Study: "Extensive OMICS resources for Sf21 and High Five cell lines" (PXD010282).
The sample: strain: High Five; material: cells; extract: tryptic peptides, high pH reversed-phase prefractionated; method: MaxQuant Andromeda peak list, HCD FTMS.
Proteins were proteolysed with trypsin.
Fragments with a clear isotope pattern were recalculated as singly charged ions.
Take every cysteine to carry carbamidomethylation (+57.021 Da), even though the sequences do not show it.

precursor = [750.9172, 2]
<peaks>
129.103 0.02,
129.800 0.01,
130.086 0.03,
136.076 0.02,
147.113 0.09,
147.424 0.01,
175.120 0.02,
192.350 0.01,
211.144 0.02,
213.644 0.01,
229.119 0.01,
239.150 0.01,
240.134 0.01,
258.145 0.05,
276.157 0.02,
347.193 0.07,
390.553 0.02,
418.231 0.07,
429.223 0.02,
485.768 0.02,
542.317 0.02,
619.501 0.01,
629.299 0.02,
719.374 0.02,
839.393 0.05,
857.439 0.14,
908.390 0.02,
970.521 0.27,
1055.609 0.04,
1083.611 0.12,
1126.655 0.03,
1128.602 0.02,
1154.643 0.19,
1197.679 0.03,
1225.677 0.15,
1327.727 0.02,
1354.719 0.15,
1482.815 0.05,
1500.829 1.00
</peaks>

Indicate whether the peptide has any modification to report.
No, nothing to report.

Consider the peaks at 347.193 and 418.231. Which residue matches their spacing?
The observed gap, 71.038, agrees with the residue mass of alanine (A), 71.037.

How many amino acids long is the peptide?
Residue count: 13.

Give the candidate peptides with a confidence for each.
VRELETELLAAEK
P(correct): 99%

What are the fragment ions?
147.113 -> y1; 276.157 -> y2; 347.193 -> y3; 418.231 -> y4; 857.439 -> b7; 429.223 -> b7 2+; 970.521 -> b8; 485.768 -> b8 2+; 1083.611 -> b9; 1154.643 -> b10; 1225.677 -> b11; 1354.719 -> b12; 129.103 -> y1-H2O; 130.086 -> y1-NH3; 258.145 -> y2-H2O; 239.150 -> b2-NH3; 1055.609 -> a9; 1126.655 -> a10; 1197.679 -> a11; 1500.829 -> p